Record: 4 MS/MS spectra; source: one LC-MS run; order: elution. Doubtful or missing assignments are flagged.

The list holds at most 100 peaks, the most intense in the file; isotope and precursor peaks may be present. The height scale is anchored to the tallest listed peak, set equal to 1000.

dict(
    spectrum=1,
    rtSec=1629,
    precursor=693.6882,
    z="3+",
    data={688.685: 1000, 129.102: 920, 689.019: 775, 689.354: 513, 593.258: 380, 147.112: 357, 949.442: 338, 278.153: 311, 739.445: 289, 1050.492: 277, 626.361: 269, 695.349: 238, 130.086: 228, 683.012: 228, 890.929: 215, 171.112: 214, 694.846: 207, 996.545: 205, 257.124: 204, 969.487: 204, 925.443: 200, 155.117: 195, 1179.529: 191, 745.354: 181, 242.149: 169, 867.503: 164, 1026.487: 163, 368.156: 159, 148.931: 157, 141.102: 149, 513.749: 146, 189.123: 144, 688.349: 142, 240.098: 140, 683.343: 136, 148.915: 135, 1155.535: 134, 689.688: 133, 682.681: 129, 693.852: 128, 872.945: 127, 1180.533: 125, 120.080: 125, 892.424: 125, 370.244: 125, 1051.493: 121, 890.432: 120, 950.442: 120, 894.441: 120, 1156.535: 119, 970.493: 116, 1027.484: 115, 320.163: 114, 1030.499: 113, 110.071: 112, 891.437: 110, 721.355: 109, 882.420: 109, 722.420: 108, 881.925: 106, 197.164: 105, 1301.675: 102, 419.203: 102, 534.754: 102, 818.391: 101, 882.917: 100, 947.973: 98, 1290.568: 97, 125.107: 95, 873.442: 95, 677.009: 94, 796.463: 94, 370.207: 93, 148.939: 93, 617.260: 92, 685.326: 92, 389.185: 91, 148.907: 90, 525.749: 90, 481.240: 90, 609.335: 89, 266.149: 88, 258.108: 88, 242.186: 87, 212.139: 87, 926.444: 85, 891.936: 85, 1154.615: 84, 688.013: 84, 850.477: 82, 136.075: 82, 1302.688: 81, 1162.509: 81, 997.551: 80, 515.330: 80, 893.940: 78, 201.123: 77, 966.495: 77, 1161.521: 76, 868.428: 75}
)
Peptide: KLQQQLQE(cam)TGFKGEEMK (about even)
Observed mass: 2078.043 Da
Annotation: 120.080 [immonium F], 129.102 [y1-H2O], 130.086 [y1-NH3], 147.112 [y1], 242.186 [b2], 278.153 [y2], 370.207 [int(LQQ)], 370.244 [b3], 389.185 [y3-H2O], 513.749 [y9++], 593.258 [y5], 609.335 [b5-NH3], 626.361 [b5], 688.013 [prec-NH3+++], 688.349 [prec-NH3+++ M+1], 721.355 [y6], 722.420 [b6-NH3], 739.445 [b6], 850.477 [b7-NH3], 867.503 [b7], 868.428 [y7], 925.443 [y8], 926.444 [y8 M+1], 1026.487 [y9], 1027.484 [y9 M+1], 1154.615 [b9]

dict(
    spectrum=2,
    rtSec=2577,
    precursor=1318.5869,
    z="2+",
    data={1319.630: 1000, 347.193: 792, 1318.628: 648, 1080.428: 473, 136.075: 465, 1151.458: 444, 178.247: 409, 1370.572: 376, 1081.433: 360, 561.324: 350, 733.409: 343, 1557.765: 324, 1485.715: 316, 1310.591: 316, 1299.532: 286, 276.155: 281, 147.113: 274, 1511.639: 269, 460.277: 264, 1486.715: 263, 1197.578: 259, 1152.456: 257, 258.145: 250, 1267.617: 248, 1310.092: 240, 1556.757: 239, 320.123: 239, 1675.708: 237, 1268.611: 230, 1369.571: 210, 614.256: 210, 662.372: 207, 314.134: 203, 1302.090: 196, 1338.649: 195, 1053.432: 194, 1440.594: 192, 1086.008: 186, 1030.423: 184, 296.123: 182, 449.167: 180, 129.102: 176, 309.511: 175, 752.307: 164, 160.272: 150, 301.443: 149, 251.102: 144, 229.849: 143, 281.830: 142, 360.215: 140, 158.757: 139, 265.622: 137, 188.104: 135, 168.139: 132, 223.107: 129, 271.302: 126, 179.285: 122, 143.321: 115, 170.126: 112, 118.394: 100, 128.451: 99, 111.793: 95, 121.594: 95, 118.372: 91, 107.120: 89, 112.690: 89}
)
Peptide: no peptide assigned
Observed mass: 2635.159 Da

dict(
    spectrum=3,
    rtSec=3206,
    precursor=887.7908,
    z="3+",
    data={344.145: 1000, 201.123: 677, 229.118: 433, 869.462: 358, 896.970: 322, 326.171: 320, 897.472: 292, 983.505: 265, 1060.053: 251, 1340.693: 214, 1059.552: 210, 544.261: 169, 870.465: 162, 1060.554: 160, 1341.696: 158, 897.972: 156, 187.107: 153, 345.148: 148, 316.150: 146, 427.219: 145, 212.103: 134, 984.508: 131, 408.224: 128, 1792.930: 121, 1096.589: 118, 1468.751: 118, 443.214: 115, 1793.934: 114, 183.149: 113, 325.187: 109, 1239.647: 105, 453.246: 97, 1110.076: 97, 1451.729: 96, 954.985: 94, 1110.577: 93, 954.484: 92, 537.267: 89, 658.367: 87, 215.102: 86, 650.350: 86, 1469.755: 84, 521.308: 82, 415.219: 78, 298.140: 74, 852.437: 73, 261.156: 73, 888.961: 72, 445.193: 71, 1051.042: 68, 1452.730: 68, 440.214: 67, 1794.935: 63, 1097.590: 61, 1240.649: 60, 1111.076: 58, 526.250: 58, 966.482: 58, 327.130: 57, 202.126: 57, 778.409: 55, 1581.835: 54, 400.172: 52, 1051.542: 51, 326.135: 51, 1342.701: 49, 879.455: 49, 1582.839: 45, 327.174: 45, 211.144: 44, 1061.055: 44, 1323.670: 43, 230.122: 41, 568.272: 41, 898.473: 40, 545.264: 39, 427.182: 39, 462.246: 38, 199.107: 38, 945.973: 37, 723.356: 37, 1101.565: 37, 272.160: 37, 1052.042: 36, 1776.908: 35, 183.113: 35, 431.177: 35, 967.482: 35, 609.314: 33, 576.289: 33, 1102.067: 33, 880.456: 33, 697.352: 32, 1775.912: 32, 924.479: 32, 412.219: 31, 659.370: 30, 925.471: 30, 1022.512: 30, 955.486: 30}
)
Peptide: DLDVTPIDPNLQTE(me)INPNHLFNK (highly likely)
Chemical formula: C118H185N31O39; Calculated monoisotopic mass: 2660.3446 Da; Observed mass: 2660.351 Da
Annotation: 183.149 [int(PI-CO)], 187.107 [int(DV-CO)], 199.107 [int(TP)], 201.123 [a2], 202.126 [a2 M+1], 211.144 [int(PI)], 212.103 [int(PN)], 215.102 [int(DV)], 229.118 [b2], 230.122 [b2 M+1], 261.156 [y2], 316.150 [a3], 325.187 [int(PNL)], 326.135 [b3-H2O], 326.171 [int(PID)], 327.130 [int(DPN)], 327.174 [int(PID) M+1], 344.145 [b3], 345.148 [b3 M+1], 408.224 [y3], 415.219 [a4], 427.219 [int(TPID)], 440.214 [int(IDPN)], 443.214 [b4], 453.246 [int(PNLQ)], 462.246 [int(PNHL)], 521.308 [y4], 526.250 [b5-H2O], 537.267 [int(PIDPN)], 544.261 [b5], 545.264 [b5 M+1], 609.314 [int(PNHLF)], 650.350 [int(PIDPNL)], 658.367 [y5], 659.370 [y5 M+1], 697.352 [int(PNLQTE(me))], 723.356 [int(PNHLFN)], 852.437 [y7-NH3], 869.462 [y7], 870.465 [y7 M+1], 896.970 [y15++], 897.472 [y15++ M+1], 897.972 [y15++ M+2], 898.473 [y15++ M+3], 945.973 [y16-NH3++], 954.484 [y16++], 954.985 [y16++ M+1], 955.486 [y16++ M+2], 966.482 [b9], 967.482 [b9 M+1], 983.505 [y8], 984.508 [y8 M+1], 1051.042 [y18-NH3++], 1051.542 [y18-NH3++ M+1], 1052.042 [y18-NH3++ M+2], 1059.552 [y18++], 1060.053 [y18++ M+1], 1060.554 [y18++ M+2], 1061.055 [y18++ M+3], 1096.589 [y9], 1097.590 [y9 M+1], 1101.565 [y19-NH3++], 1102.067 [y19-NH3++ M+1], 1110.076 [y19++], 1110.577 [y19++ M+1], 1111.076 [y19++ M+2], 1239.647 [y10], 1240.649 [y10 M+1], 1323.670 [y11-NH3], 1340.693 [y11], 1341.696 [y11 M+1], 1342.701 [y11 M+2], 1451.729 [y12-NH3], 1452.730 [y12-NH3 M+1], 1468.751 [y12], 1469.755 [y12 M+1], 1581.835 [y13], 1582.839 [y13 M+1], 1775.912 [y15-NH3], 1776.908 [y15-NH3 M+1]

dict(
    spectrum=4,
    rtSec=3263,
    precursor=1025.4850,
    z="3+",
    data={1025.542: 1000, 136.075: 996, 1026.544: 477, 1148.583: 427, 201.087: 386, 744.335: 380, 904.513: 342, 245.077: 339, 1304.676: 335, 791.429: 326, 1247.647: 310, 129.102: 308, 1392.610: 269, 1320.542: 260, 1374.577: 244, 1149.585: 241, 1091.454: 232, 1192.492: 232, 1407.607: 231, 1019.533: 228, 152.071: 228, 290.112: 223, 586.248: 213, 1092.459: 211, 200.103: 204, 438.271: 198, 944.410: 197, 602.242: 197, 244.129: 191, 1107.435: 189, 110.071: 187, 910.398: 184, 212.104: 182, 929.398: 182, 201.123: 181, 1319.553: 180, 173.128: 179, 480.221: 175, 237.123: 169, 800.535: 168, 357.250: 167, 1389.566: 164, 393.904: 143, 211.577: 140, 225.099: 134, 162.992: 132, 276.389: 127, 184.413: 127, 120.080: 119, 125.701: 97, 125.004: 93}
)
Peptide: unassigned
Observed mass: 3073.433 Da

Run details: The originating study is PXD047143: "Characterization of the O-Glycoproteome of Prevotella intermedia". The biological source of the sample is Prevotella intermedia ATCC 25611 = DSM 20706. Experimental condition: strain: ATCC 25611. The enzyme used for digestion was trypsin. The measurements were made on Orbitrap Fusion Lumos.